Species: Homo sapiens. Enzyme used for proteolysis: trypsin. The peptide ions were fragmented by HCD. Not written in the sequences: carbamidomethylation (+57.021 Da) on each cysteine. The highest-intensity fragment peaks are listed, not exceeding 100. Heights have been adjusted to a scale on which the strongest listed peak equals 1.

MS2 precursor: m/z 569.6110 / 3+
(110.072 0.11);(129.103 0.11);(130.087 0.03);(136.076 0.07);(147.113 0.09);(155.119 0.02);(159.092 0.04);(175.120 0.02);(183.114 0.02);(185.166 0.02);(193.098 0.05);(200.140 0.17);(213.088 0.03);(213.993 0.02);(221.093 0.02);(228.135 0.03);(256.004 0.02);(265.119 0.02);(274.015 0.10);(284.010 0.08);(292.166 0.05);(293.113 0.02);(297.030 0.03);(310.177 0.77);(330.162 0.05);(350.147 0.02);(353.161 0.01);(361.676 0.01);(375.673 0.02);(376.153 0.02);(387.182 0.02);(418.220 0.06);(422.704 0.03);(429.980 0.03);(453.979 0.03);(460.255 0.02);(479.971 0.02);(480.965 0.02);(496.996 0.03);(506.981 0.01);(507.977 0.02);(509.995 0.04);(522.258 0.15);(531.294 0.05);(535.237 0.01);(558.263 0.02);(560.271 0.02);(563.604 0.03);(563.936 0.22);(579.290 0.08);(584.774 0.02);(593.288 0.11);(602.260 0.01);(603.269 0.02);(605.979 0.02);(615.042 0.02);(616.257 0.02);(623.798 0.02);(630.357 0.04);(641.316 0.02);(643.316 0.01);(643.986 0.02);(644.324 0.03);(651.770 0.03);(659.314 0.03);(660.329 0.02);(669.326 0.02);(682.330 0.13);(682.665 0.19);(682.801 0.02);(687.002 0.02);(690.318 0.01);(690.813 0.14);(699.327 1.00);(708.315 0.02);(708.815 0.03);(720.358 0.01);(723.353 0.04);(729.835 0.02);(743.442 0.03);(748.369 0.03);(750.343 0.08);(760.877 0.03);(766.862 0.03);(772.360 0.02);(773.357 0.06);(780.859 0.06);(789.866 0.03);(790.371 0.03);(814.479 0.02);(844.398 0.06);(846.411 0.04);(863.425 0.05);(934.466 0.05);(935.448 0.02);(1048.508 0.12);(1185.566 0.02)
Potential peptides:
1) WMREFIANHPDYK, probability 99%
Elemental formula: C79H111N21O20S
Calculated monoisotopic mass: 1705.8035 Da
Bond coverage: 9 of 12
Species: Homo sapiens
Precursor neutral mass: 1705.811 Da
Order not fixed by the main ion series: M2-E4, P10-D11
Ions assigned:
mz,ion
110.072,immonium H
129.103,y1-H2O
130.087,y1-NH3
136.076,immonium Y
147.113,y1
159.092,immonium W
213.088,int PD
292.166,y2-H2O
310.177,y2
330.162,y5^2+
350.147,int HPD
375.673,b5^2+
376.153,int PDY
387.182,y6^2+
422.704,y7^2+
522.258,y4
563.604,parent-H2O^3+
563.936,parent-NH3^3+
584.774,b9-NH3^2+
593.288,b9^2+
603.269,b4
659.314,y5
690.318,b11-H2O^2+
690.813,b11-NH3^2+
699.327,b11^2+
750.343,b5
760.877,y12^2+
773.357,y6
780.859,b12^2+
844.398,y7
863.425,b6
934.466,b7
1048.508,b8
1185.566,b9